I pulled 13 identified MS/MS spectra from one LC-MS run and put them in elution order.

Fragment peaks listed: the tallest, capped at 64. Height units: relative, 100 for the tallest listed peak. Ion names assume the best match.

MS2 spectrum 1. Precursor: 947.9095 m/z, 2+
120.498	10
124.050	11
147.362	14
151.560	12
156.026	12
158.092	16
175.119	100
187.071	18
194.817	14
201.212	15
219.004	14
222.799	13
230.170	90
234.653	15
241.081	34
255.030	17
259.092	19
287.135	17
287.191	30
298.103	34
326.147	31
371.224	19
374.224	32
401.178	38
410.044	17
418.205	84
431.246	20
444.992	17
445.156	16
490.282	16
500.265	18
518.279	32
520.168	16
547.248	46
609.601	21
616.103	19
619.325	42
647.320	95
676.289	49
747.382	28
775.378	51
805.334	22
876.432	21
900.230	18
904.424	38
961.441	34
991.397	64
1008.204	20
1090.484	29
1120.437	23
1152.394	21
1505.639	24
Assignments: y1-NH3 = 158.092 | y1 = 175.119 | internal-EG = 187.071 | tag ion = 230.170 | internal-EE-H2O = 241.081 | internal-EE = 259.092 | y2-NH3 = 287.135 | b1 = 287.191 | b2 = 374.224 | y4-NH3 = 401.178 | y4 = 418.205 | b3 = 431.246 | internal-EGEE = 445.156 | a4 = 490.282 | b4-H2O = 500.265 | b4 = 518.279 | y5 = 547.248 | a5 = 619.325 | b5 = 647.320 | y6 = 676.289 | a6 = 747.382 | b6 = 775.378 | y7 = 805.334 | a7 = 876.432 | b7 = 904.424 | b8 = 961.441 | y9 = 991.397 | b9 = 1090.484 | y10 = 1120.437
Peptide candidates:
  (tmt)-GSGSEQEGEEEEGGER [0.99]

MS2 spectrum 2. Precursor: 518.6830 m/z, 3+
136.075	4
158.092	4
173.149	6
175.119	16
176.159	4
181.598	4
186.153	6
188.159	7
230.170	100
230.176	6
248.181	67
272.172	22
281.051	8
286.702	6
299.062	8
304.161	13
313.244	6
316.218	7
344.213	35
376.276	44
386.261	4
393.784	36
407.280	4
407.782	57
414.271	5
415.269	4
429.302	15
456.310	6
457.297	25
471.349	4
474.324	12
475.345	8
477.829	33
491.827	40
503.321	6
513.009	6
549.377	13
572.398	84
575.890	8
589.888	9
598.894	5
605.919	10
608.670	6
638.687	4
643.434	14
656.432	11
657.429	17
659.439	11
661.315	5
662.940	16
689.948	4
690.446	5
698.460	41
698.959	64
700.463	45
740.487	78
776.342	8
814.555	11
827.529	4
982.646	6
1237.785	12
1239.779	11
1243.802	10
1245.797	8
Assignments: tag ion = 230.170 | y3++ = 286.702 | a1 = 316.218 | b1 = 344.213 | y1 = 376.276 | b3++ = 407.782 | a2 = 429.302 | b4++ = 456.310 | b2 = 457.297 | internal-LK(tmt) = 471.349 | y2 = 475.345 | b5++ = 491.827 | prec-NH3+++ = 513.009 | y6++ = 549.377 | y3 = 572.398 | b7++ = 589.888 | y7++ = 605.919 | y4 = 643.434 | y5 = 740.487 | b3 = 814.555 | b5 = 982.646
Peptide candidates:
  (tmt)-NLK(tmt)PAPVK(tmt) [0.99]

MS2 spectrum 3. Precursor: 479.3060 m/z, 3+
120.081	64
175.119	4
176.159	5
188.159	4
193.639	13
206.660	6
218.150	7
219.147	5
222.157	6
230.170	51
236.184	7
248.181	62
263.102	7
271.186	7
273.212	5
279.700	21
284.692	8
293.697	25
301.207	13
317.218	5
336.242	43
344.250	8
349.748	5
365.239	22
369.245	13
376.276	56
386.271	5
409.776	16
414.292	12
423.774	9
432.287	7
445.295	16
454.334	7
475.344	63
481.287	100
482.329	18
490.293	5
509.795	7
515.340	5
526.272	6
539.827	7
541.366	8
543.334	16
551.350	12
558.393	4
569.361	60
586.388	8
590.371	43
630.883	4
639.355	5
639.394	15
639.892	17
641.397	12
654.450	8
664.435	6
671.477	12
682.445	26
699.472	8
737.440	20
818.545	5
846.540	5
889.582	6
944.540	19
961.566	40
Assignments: F immonium = 120.081 | b1++ = 193.639 | tag ion = 230.170 | internal-FD = 263.102 | b3-H2O++ = 284.692 | b3++ = 293.697 | y1 = 376.276 | b1 = 386.271 | b5++ = 423.774 | y2 = 475.344 | b6++ = 481.287 | b2-NH3 = 482.329 | a3 = 558.393 | b3-NH3 = 569.361 | b3 = 586.388 | y3 = 590.371 | a4 = 671.477 | b4-NH3 = 682.445 | b4 = 699.472 | y4 = 737.440 | a5 = 818.545 | b5 = 846.540 | b6-NH3 = 944.540 | b6 = 961.566
Peptide candidates:
  (tmt)-RLSIFDVK(tmt) [0.99]

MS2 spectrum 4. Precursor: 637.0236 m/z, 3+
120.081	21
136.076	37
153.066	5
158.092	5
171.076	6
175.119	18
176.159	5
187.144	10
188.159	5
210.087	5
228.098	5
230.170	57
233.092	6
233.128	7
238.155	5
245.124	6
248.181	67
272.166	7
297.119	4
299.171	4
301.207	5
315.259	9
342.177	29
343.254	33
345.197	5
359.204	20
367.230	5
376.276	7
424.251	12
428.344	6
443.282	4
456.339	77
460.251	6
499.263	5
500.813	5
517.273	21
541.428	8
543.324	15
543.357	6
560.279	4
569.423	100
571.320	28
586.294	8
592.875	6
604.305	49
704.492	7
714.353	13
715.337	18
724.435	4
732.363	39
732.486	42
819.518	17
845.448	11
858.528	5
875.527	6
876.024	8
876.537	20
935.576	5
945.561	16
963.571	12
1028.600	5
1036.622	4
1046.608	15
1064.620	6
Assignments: Y immonium = 136.076 | y1-NH3 = 158.092 | y1 = 175.119 | tag ion = 230.170 | y2-NH3 = 245.124 | a1 = 315.259 | y3-NH3 = 342.177 | b1 = 343.254 | y3 = 359.204 | a2 = 428.344 | b2 = 456.339 | y4 = 460.251 | y5-H2O = 499.263 | y5 = 517.273 | a3 = 541.428 | b3 = 569.423 | y6-H2O = 586.294 | y6 = 604.305 | a4 = 704.492 | y7-H2O = 714.353 | y7-NH3 = 715.337 | y7 = 732.363 | b4 = 732.486 | b5 = 819.518 | y8 = 845.448 | b6-H2O = 858.528 | b6 = 876.537 | a7 = 935.576 | b7-H2O = 945.561 | b7 = 963.571 | a8 = 1036.622 | b8-H2O = 1046.608 | b8 = 1064.620
Peptide candidates:
  (tmt)-LLIYSGSTLQSGTPSR [0.99]

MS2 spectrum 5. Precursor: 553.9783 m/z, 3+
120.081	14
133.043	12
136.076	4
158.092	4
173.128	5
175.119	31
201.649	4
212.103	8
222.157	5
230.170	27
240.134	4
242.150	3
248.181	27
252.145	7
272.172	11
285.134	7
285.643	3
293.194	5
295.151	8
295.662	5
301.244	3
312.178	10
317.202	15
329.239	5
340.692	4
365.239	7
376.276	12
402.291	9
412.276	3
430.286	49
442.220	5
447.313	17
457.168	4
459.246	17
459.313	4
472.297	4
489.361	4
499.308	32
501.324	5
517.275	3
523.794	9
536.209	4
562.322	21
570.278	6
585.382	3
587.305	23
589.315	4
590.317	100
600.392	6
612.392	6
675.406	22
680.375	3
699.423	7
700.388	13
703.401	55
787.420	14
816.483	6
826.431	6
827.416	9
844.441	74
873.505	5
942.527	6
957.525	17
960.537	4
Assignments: F immonium = 120.081 | C(cam) immonium = 133.043 | y1-NH3 = 158.092 | y1 = 175.119 | tag ion = 230.170 | internal-LQ = 242.150 | internal-FH = 285.134 | y4-NH3++ = 285.643 | y2-NH3 = 295.151 | y2 = 312.178 | b1 = 317.202 | a2 = 402.291 | b2-H2O = 412.276 | b2 = 430.286 | y3-NH3 = 442.220 | y3 = 459.246 | a3 = 562.322 | y4-NH3 = 570.278 | y4 = 587.305 | b3 = 590.317 | a4 = 675.406 | y5 = 700.388 | b4 = 703.401 | y6 = 787.420 | b5 = 816.483 | y7-H2O = 826.431 | y7-NH3 = 827.416 | y7 = 844.441 | b6 = 873.505 | b7-H2O = 942.527 | y8 = 957.525 | b7 = 960.537
Peptide candidates:
  (tmt)-SIC(cam)LLGSLQFHR [0.99]

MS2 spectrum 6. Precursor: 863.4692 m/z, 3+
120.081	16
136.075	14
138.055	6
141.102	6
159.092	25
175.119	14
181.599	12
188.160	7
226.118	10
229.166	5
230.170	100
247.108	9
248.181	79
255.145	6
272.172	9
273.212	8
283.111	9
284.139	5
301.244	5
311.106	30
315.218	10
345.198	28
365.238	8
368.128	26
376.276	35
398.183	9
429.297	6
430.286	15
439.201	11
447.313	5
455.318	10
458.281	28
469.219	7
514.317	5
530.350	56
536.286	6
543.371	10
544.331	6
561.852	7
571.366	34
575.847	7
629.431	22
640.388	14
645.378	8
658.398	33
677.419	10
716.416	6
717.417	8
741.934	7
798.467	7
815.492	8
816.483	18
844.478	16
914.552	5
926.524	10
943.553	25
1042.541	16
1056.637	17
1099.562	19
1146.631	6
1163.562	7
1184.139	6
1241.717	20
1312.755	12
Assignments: W immonium = 159.092 | y1 = 175.119 | tag ion = 230.170 | y2-NH3 = 255.145 | y2 = 272.172 | y3++ = 315.218 | b1 = 345.198 | a2 = 430.286 | b2 = 458.281 | a3 = 543.371 | internal-ADK(tmt) = 544.331 | b3 = 571.366 | y3 = 629.431 | b4-H2O = 640.388 | b4 = 658.398 | y13++ = 741.934 | y5-NH3 = 798.467 | y5 = 815.492 | a5 = 816.483 | b5 = 844.478 | y7-NH3 = 926.524 | y7 = 943.553 | b7-CH4SO = 1042.541 | y8 = 1056.637 | b8-CH4SO = 1099.562 | b8 = 1163.562 | y10 = 1241.717 | y11 = 1312.755
Peptide candidates:
  (tmt)-DLLSWM(ox)DGIAGQIGAADK(tmt)PR [0.99]

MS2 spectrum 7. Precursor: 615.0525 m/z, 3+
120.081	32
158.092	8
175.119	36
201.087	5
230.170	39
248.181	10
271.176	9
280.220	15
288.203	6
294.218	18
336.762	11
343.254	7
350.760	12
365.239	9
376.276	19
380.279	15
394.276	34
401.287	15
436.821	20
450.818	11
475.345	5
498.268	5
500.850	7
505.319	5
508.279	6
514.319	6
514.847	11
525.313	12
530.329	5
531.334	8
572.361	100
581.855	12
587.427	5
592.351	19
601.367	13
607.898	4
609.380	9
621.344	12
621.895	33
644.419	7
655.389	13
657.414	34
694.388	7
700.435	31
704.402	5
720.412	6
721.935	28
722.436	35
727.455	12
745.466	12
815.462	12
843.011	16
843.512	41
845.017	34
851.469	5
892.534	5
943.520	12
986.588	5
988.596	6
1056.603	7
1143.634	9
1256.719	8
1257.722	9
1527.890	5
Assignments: y1-NH3 = 158.092 | y1 = 175.119 | internal-AE = 201.087 | tag ion = 230.170 | y2-NH3 = 271.176 | y2 = 288.203 | b1++ = 294.218 | b2++ = 350.760 | b3++ = 394.276 | y3 = 401.287 | b4++ = 450.818 | b5++ = 514.847 | y4 = 530.329 | b6++ = 572.361 | b1 = 587.427 | y5 = 601.367 | prec-NH3+++ = 609.380 | b7++ = 621.895 | b8++ = 657.414 | y6 = 700.435 | b9++ = 721.935 | b9++ M+1 = 722.436 | y7 = 815.462 | y8 = 943.520 | y9 = 1056.603 | y10 = 1143.634 | y11 = 1256.719 | y11 M+1 = 1257.722
Peptide candidates:
  (tmt)-K(tmt)LSLQDVAELLR [0.99]
Apparently also in the isolation window: (tmt)-ISTLTFFNVSEK(tmt)/3 at m/z 615.36, with y1 = 376.276 | y2 = 505.319 | b3 = 531.334 | y3 = 592.351 | b4 = 644.419 | b5 = 745.466 | b6 = 892.534

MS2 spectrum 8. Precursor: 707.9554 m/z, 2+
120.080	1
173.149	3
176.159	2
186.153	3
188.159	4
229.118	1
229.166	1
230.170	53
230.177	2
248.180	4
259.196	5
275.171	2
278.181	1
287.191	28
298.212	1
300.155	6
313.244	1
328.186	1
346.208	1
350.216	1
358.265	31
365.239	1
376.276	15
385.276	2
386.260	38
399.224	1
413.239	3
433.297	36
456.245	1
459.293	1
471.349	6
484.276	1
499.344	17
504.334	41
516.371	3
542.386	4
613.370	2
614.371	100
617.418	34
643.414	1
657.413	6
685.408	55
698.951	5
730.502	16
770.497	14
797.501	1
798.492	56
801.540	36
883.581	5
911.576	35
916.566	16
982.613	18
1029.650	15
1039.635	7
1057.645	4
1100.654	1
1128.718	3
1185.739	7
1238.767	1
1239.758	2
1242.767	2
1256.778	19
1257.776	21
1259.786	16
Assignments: internal-LD = 229.118 | tag ion = 230.170 | a1 = 259.196 | b1 = 287.191 | internal-ALL = 298.212 | internal-LDA = 300.155 | internal-VLD = 328.186 | a2 = 358.265 | y1 = 376.276 | b2 = 386.260 | internal-VLDA = 399.224 | internal-LDAL = 413.239 | y2 = 433.297 | a3 = 471.349 | b3 = 499.344 | y3 = 504.334 | b4 = 614.371 | y4 = 617.418 | a5 = 657.413 | b5 = 685.408 | prec-H2O++ = 698.951 | y5 = 730.502 | a6 = 770.497 | b6 = 798.492 | y6 = 801.540 | a7 = 883.581 | b7 = 911.576 | y7 = 916.566 | b8 = 982.613 | y8 = 1029.650 | b9 = 1039.635 | y9 = 1128.718
Peptide candidates:
  (tmt)-GVLDALLAGK(tmt) [0.99]

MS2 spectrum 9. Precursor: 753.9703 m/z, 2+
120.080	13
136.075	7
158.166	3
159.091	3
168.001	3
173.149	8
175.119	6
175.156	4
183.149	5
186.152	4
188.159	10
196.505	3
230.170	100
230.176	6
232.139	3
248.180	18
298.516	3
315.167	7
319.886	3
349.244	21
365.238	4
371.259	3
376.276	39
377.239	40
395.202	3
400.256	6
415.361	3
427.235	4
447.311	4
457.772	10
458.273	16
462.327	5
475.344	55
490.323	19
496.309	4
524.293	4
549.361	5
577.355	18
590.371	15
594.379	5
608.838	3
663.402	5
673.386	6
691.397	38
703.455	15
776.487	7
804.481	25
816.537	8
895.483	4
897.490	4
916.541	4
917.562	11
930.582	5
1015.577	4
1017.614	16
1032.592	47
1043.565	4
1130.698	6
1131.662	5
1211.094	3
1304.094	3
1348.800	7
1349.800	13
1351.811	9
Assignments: F immonium = 120.080 | tag ion = 230.170 | internal-LSN = 315.167 | a1 = 349.244 | y1 = 376.276 | b1 = 377.239 | y5-NH3++ = 400.256 | a2 = 462.327 | y2 = 475.344 | b2 = 490.323 | a3 = 549.361 | b3 = 577.355 | y3 = 590.371 | a4 = 663.402 | b4-H2O = 673.386 | b4 = 691.397 | y4 = 703.455 | a5 = 776.487 | b5 = 804.481 | y5 = 816.537 | b6 = 917.562 | y6 = 930.582 | y7 = 1017.614 | b7 = 1032.592 | y8 = 1130.698 | b8 = 1131.662
Peptide candidates:
  (tmt)-FLSNLLDVK(tmt) [0.99]

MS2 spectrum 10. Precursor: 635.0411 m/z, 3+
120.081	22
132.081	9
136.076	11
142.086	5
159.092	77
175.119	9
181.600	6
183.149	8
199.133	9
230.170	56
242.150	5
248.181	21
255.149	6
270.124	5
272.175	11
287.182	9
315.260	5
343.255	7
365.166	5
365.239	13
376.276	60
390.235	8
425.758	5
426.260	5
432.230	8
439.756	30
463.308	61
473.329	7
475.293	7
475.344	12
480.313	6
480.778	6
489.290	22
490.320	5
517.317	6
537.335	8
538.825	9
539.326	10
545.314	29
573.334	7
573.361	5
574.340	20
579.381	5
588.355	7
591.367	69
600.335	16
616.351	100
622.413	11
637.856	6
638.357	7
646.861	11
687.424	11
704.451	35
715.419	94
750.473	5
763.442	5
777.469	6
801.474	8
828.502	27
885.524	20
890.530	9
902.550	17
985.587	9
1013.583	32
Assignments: W immonium = 159.092 | tag ion = 230.170 | internal-IQ = 242.150 | y3-H2O++ = 287.182 | y1 = 376.276 | b2 = 432.230 | y2 = 463.308 | a3 = 517.317 | b3 = 545.314 | y3-H2O = 573.361 | y3-NH3 = 574.340 | a4 = 588.355 | y3 = 591.367 | b4 = 616.351 | y4-NH3 = 687.424 | y4 = 704.451 | b5 = 715.419 | b6 = 828.502 | b7 = 885.524 | y5 = 890.530 | a8 = 985.587 | b8 = 1013.583
Peptide candidates:
  (tmt)-DSLAVLGQWIQSK(tmt) [0.99]

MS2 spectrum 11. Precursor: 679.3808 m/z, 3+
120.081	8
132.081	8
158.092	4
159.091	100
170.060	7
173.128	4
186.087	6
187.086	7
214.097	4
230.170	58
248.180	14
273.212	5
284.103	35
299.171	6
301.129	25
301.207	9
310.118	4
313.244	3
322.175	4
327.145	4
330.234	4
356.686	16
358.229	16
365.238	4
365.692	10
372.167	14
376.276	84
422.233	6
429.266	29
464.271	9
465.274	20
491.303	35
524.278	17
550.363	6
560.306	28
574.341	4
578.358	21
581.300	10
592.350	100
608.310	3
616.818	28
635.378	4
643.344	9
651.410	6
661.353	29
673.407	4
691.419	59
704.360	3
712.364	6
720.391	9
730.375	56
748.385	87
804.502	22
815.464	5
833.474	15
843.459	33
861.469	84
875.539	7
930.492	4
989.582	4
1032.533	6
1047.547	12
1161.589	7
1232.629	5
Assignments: internal-NA-CO = 158.092 | W immonium = 159.091 | internal-NA = 186.087 | tag ion = 230.170 | internal-NAL = 299.171 | internal-WN = 301.129 | a1 = 330.234 | b1 = 358.229 | internal-WNA = 372.167 | y1 = 376.276 | b2 = 429.266 | y2 = 491.303 | b3 = 560.306 | y3-H2O = 574.341 | y3 = 592.350 | b4-H2O = 643.344 | b4 = 661.353 | y4-H2O = 673.407 | y4 = 691.419 | a5 = 720.391 | b5-H2O = 730.375 | b5 = 748.385 | y5 = 804.502 | a6 = 833.474 | b6-H2O = 843.459 | b6 = 861.469 | y6 = 875.539 | y7 = 989.582 | b7 = 1047.547 | b8 = 1161.589 | b9 = 1232.629
Peptide candidates:
  (tmt)-QAMTSIWNALVTDK(tmt) [0.99]

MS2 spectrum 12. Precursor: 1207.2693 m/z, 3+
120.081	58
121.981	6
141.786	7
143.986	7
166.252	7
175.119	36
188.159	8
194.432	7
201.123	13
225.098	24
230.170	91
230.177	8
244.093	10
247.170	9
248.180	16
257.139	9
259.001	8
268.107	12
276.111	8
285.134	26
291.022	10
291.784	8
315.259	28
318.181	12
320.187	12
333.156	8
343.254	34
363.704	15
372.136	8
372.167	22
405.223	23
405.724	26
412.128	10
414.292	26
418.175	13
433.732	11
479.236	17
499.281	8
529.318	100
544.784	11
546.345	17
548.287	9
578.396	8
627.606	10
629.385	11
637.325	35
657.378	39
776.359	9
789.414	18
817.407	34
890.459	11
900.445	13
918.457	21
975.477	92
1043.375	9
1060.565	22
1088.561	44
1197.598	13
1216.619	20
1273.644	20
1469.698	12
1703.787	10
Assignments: F immonium = 120.081 | y1 = 175.119 | internal-SL = 201.123 | internal-HS = 225.098 | tag ion = 230.170 | internal-DQ = 244.093 | internal-FH-CO = 257.139 | internal-FH = 285.134 | a1 = 315.259 | internal-GFL = 318.181 | internal-QGF = 333.156 | b1 = 343.254 | internal-FHS = 372.167 | b2 = 414.292 | y3-NH3 = 418.175 | b3 = 529.318 | y4 = 548.287 | a4 = 629.385 | b4 = 657.378 | a5 = 789.414 | b5 = 817.407 | a6 = 890.459 | b6-H2O = 900.445 | b6 = 918.457 | b7 = 975.477 | a8 = 1060.565 | b8 = 1088.561 | y11 = 1197.598 | b9 = 1216.619 | b10 = 1273.644 | y15 = 1469.698
Peptide candidates:
  (tmt)-LADQC(cam)TGLQGFLVFHSFGGGTGSGFTSLLMER [0.90]

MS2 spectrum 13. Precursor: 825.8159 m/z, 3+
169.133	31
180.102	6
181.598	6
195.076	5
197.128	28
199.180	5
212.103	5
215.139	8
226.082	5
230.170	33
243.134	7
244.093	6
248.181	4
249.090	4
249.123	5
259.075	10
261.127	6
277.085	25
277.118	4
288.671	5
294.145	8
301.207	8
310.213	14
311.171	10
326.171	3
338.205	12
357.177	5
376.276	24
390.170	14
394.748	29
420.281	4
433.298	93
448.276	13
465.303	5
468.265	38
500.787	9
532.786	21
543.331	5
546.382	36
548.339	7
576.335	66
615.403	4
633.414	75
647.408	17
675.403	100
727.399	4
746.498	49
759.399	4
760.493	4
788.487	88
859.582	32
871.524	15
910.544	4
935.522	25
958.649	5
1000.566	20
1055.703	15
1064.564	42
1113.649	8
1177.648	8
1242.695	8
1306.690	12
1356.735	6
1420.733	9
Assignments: internal-PV-CO = 169.133 | internal-PV = 197.128 | internal-NP = 212.103 | internal-EL-CO = 215.139 | internal-EN-H2O = 226.082 | tag ion = 230.170 | internal-EL = 243.134 | internal-EN = 244.093 | internal-M(ox)E-CO = 249.090 | internal-M(ox)E-H2O = 259.075 | internal-LM(ox) = 261.127 | internal-M(ox)E = 277.085 | b1 = 301.207 | internal-PVL = 310.213 | internal-NPV = 311.171 | internal-LEN = 357.177 | y1 = 376.276 | internal-LM(ox)E = 390.170 | a2 = 420.281 | y2 = 433.298 | b2 = 448.276 | y3 = 546.382 | a3 = 548.339 | b3 = 576.335 | y4-H2O = 615.403 | y4 = 633.414 | a4 = 647.408 | b4 = 675.403 | y5 = 746.498 | a5 = 760.493 | b5 = 788.487 | y6 = 859.582 | b6-CH4SO = 871.524 | b6 = 935.522 | y7 = 958.649 | b7-CH4SO = 1000.566 | y8 = 1055.703 | b7 = 1064.564 | b8-CH4SO = 1113.649 | b8 = 1177.648 | b9-CH4SO = 1242.695 | b9 = 1306.690 | b10-CH4SO = 1356.735 | b10 = 1420.733
Peptide candidates:
  (tmt)-AFQVLM(ox)ELENPVLISLGK(tmt) [0.99]

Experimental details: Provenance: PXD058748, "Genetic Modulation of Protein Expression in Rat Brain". Sample species: Rattus norvegicus. Recorded for this sample: material: whole brain. Digest: trypsin. The mass spectrometer used was Orbitrap Fusion, with HCD as the fragmentation method.